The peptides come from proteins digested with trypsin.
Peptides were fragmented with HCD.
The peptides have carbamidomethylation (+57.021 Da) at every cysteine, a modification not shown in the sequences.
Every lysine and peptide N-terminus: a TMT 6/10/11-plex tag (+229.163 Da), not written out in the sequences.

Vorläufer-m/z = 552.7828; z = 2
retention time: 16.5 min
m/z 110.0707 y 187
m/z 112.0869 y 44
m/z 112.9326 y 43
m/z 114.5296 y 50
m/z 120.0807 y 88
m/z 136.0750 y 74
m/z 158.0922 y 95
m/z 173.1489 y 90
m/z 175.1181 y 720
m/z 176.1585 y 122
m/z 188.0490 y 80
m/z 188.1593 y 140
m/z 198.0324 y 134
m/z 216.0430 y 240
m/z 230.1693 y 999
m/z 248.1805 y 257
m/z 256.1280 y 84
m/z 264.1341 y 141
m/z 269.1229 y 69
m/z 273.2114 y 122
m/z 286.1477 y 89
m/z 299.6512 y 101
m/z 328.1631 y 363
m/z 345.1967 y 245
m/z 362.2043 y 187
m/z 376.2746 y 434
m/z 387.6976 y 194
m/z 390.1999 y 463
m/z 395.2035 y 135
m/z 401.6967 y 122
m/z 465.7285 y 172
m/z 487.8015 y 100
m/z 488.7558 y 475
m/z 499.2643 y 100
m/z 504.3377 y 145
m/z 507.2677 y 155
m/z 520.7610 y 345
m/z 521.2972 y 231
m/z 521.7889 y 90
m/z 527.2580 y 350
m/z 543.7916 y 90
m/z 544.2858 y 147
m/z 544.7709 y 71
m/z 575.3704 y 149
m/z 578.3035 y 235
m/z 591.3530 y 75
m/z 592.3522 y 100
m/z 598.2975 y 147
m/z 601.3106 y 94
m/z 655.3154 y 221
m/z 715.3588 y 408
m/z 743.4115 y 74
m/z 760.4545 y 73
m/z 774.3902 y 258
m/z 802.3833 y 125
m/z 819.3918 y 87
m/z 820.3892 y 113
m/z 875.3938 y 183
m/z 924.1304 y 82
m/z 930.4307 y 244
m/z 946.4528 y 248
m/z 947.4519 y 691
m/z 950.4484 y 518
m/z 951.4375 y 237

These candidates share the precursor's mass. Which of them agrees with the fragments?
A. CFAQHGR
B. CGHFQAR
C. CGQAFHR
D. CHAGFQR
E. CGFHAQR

Result: D, CHAGFQR. Ion matches (b and y): 5 for A, 5 for B, 5 for C, 13 for D and 7 for E.

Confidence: secure, 99%
What each peak is:
110.0707 imm H
112.0869 imm R-NH3
120.0807 imm F
158.0922 y1-NH3
175.1181 y1
230.1693 intact tag
286.1477 y2-NH3
328.1631 b4^2
362.2043 a1
390.1999 b1
401.6967 b5^2
465.7285 b6^2
499.2643 a2
507.2677 y4
527.2580 b2
578.3035 y5
598.2975 b3
655.3154 b4
715.3588 y6
774.3902 a5
802.3833 b5
930.4307 b6